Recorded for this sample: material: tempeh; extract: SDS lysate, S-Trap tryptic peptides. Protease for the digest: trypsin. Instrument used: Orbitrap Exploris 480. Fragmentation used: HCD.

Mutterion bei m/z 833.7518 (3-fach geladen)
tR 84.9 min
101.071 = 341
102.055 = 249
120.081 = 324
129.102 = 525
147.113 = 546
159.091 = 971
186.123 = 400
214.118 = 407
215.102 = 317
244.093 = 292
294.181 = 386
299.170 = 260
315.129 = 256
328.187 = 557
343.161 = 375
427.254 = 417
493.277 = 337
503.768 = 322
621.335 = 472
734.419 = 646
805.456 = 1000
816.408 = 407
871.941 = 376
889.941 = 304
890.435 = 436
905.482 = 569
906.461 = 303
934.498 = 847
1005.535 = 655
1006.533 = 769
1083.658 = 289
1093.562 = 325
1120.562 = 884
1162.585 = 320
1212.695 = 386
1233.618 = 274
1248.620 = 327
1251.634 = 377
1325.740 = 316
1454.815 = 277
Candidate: (ac)-ATLVVHNQTSSAQDAEALQQAFK
Confidence in the match: very strong, 99%
Modified residues: acetylation on the N-terminus
Elemental formula: C107H171N31O38
Theoretical neutral mass: 2498.2401 Da
Error: -2.6 ppm
Matched intensity: 69%
Cleavages seen: 16 of 22
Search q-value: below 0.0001
Precursor neutral mass: 2498.234 Da
Order not fixed by the main ion series: A1-T2, V5-Q8, S11-A12, Q20-A21
Assigned peaks:
ion	m/z
y7+	805.456
y10+	1120.562
y8+	934.498
b9+	1006.533
y9+	1005.535
y6+	734.419
b8+	905.482
b3+	328.187
y1+	147.113
y1-H2O+	129.102
y5+	621.335
b4+	427.254
y2+	294.181
b12+	1251.634
imm. Q	101.071
y4+	493.277
y11+	1248.620
b10+	1093.562
imm. F	120.081
b9++	503.768
b11-H2O+	1162.585
b2+	215.102
int. QD	244.093
b12-H2O+	1233.618
int. AQD	315.129
imm. E	102.055